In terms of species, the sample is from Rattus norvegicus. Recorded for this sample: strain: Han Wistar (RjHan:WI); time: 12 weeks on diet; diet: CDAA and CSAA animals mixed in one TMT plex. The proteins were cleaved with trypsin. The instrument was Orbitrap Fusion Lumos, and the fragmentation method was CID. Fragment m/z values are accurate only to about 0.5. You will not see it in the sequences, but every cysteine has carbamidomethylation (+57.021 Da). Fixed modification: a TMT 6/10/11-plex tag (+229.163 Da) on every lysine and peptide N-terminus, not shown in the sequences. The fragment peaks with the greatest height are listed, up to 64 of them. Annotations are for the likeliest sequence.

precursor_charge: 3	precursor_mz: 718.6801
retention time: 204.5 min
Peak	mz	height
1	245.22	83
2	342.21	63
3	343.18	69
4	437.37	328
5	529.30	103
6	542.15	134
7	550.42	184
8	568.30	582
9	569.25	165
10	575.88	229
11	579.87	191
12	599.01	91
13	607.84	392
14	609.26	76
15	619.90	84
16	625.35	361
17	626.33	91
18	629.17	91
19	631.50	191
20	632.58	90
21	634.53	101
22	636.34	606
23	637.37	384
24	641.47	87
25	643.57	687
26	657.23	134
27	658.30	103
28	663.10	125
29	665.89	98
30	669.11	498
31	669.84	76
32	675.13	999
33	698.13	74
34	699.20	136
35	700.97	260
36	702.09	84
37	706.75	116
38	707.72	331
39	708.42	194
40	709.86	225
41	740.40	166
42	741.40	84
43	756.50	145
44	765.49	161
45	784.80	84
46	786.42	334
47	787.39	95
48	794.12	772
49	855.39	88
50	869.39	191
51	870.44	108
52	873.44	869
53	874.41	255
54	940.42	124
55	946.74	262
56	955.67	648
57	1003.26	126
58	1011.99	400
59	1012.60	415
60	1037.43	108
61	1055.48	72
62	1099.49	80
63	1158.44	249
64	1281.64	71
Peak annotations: {"y(2)+ +LL": 245.22, "y(5)+ +PPE": 568.30, "y(6)+ +G": 625.35, "y(7)+ +D": 740.40, "y(8)+ +E": 869.39, "y(9)+ +A": 940.42, "y(10)+ +D": 1055.48, "y(12)+ +PE": 1281.64, "b(1)+ +I": 343.18, "b(3)+ +GE": 529.30, "b(5)+ +EQ": 786.42, "b(6)+ +S": 873.44, "b(6)++": 437.37, "b(8)+ +PE": 1099.49, "b(9)++ +D": 607.84, "b(10)++ +A": 643.57, "b(11)++ +E": 707.72, "b(12)++ +D": 765.49, "b(13)++ +G": 794.12, "b(16)++ +PPE": 955.67, "b(17)++ +L": 1011.99, "y(10)-H2O+": 1037.43, "b(6)-H2O+": 855.39, "b(9)-H2O++": 599.01, "b(10)-H2O++": 634.53, "b(12)-H2O++": 756.50, "b(13)-H2O++": 784.80, "y(5)+ 13C": 569.25, "y(6)+ 13C": 626.33, "y(7)+ 13C": 741.40, "b(5)+ 13C": 787.39, "y(8)+ 13C": 870.44, "b(6)+ 13C": 874.41}
Matches:
- IGEEQSPEDAEDGPPELL [secure]
Calculated mass: 2153.0215 Da | Matched intensity: 56% | Measured neutral mass: 2153.018 Da | Specificity: one end was not made by the enzyme